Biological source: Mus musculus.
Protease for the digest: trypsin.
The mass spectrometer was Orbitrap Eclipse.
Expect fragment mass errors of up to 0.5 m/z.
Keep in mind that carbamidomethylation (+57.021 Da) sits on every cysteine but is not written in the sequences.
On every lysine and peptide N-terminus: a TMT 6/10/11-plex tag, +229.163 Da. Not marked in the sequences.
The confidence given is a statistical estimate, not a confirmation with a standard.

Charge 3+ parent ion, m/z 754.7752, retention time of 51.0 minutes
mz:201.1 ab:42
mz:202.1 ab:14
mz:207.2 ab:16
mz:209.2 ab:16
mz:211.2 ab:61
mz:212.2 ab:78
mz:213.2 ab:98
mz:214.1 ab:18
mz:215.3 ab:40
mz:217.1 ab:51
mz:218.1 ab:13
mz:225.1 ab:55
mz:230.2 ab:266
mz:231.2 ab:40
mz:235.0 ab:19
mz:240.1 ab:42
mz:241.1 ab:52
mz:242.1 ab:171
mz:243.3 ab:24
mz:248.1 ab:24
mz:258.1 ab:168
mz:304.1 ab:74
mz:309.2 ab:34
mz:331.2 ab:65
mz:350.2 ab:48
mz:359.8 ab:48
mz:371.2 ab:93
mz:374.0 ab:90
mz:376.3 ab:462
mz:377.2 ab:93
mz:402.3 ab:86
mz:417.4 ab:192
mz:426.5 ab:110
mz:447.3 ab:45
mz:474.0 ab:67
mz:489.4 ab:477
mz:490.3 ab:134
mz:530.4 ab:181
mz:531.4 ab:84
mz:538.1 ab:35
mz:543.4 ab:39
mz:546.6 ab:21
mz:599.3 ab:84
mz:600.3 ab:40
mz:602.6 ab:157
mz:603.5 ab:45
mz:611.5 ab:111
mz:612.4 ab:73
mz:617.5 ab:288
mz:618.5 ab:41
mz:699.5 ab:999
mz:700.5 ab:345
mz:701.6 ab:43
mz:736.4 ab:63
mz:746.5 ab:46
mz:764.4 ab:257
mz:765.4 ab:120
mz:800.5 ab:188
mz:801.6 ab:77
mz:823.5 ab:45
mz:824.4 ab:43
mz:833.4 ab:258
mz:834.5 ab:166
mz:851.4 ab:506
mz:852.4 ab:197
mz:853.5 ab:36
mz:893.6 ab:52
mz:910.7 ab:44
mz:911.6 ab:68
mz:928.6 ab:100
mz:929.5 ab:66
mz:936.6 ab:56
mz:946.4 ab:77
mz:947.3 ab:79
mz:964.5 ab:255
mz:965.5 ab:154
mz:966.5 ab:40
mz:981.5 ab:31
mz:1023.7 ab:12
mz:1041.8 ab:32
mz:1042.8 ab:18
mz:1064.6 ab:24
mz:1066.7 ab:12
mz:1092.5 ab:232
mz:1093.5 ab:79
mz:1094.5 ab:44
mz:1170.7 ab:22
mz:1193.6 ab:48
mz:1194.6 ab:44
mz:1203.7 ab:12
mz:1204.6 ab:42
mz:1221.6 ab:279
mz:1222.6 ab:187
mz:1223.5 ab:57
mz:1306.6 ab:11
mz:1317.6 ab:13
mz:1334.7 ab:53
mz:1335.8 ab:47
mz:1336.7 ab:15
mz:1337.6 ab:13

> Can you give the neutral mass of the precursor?
(m/z − 1.00728) × 3 = 2261.304 Da.

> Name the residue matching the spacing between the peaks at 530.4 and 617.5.
It works out to 87.1, which fits serine (S) (residue mass 87.0).

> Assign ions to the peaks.
376.3: y1; 489.4: y2; 699.5: y4; 350.2: y4 2+; 800.5: y5; 928.6: y6; 1170.7: y8; 331.2: b1; 402.3: b2; 530.4: b3; 617.5: b4; 764.4: b5; 851.4: b6; 964.5: b7; 1092.5: b8; 1221.6: b9; 611.5: b9 2+; 1334.7: b10; 910.7: y6-H2O; 911.6: y6-NH3; 599.3: b4-H2O; 833.4: b6-H2O; 1204.6: b9-NH3; 736.4: a5; 602.6: b9-H2O 2+ or y3; 377.2: y1 13C; 490.3: y2 13C; 531.4: b3 13C; 618.5: b4 13C; 700.5: y4 13C; 765.4: b5 13C; 801.6: y5 13C; 834.5: b6-H2O 13C; 852.4: b6 13C; 929.5: y6 13C; 965.5: b7 13C; 1093.5: b8 13C; 1222.6: b9 13C; 1335.8: b10 13C

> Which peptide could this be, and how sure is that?
TAQSFSLQEIQTPIIK
Assignment confidence: almost certain, 99%

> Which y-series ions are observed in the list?
y1, y2, y4, y5, y6 and y8.

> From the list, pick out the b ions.
b1, b2, b3, b4, b5, b6, b7, b8, b9 and b10.

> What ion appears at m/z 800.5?
Peak m/z 800.5 -> y5: the last 5 residues (TPIIK), charge 1+.